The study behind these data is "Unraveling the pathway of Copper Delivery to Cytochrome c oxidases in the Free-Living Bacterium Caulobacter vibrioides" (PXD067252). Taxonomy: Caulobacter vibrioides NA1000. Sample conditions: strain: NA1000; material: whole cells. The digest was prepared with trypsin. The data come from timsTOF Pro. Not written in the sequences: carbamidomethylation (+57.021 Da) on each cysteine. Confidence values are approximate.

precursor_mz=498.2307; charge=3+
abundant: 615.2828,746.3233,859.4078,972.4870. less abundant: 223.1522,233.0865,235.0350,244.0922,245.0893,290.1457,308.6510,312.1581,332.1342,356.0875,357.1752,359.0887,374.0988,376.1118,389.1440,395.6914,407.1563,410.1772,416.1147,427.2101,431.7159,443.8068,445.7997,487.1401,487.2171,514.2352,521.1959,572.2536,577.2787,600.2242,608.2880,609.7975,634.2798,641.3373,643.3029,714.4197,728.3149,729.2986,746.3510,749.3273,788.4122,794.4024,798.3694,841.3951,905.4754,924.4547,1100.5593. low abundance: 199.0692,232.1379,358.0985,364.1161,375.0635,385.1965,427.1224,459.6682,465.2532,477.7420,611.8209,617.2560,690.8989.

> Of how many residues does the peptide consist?
Residues: 13.

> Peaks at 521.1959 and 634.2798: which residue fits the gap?
The spacing of 113.0839 matches leucine or isoleucine (L/I), whose residue mass is 113.0841.

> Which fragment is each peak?
m/z 746.32: y6
m/z 615.28: y5
m/z 859.41: y7
m/z 972.49: y8
m/z 1100.56: y10
m/z 514.24: y4
m/z 244.09: int(DGA)
m/z 728.31: y6-H2O
m/z 521.20: b5
m/z 841.40: y7-H2O
m/z 357.18: int(DGAL)
m/z 410.18: y3-NH3
m/z 729.30: y6-NH3
m/z 407.16: int(YDGA)
m/z 290.15: y2
m/z 608.29: y11 2+
m/z 376.11: b3-NH3
m/z 634.28: b6
m/z 427.21: y3
m/z 617.26: b6-NH3
m/z 477.74: y8-H2O 2+

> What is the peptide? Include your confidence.
NYDGALLMTSHDR (0.99)

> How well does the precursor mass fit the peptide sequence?
m/z calculated: 498.2332. Resulting error: -4.9 ppm.

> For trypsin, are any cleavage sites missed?
No site was missed.

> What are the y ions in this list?
y2, y3, y4, y5, y6, y7, y8, y10 and y11.

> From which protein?
Probable ATP-binding protein YbiT (CCNA_01050, A0A0H3C5C8), residues 206 to 218.